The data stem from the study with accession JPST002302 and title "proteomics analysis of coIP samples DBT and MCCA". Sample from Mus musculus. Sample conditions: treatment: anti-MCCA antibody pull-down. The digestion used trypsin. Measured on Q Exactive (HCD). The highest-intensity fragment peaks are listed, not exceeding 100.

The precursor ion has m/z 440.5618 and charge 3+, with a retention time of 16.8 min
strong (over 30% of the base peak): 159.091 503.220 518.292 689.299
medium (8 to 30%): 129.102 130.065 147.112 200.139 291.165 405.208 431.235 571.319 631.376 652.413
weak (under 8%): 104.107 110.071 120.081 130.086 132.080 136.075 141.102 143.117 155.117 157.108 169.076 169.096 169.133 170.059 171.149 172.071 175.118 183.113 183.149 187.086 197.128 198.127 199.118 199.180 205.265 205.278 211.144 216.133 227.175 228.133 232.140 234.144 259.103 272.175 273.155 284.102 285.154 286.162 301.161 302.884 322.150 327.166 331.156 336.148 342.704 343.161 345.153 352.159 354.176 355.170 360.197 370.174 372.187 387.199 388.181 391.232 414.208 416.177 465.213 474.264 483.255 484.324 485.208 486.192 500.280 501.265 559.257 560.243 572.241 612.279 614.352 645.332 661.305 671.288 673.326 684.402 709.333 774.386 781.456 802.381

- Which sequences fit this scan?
  RSGSDWILNGSK, confident

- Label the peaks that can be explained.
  {"129.102": "y1-H2O", "130.086": "y1-NH3", "147.112": "y1", "159.091": "imm(W)", "172.071": "internal NG", "199.180": "internal IL-CO", "200.139": "internal LN-CO", "216.133": "y2-H2O", "227.175": "internal IL", "228.133": "internal LN", "234.144": "y2", "259.103": "internal NGS", "273.155": "y3-H2O", "285.154": "internal LNG", "291.165": "y3", "301.161": "b3", "336.148": "b6-H2O 2+", "345.153": "b6 2+", "372.187": "internal LNGS", "387.199": "y4-H2O", "388.181": "y4-NH3", "405.208": "y4", "485.208": "b5-H2O", "486.192": "b5-NH3", "500.280": "y5-H2O", "501.265": "y5-NH3", "503.220": "b5", "518.292": "y5", "614.352": "y6-NH3", "631.376": "y6", "661.305": "a6", "671.288": "b6-H2O", "689.299": "b6", "774.386": "a7", "802.381": "b7"}

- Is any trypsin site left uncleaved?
  Yes: after R1 (1 in all).

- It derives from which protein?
  Long-chain specific acyl-CoA dehydrogenase, mitochondrial (Acadl, P51174), residues 190 to 201.

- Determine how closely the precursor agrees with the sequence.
  Theoretical m/z = 440.5616, thus error = +0.5 ppm.

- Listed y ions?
  y1, y2, y3, y4, y5 and y6.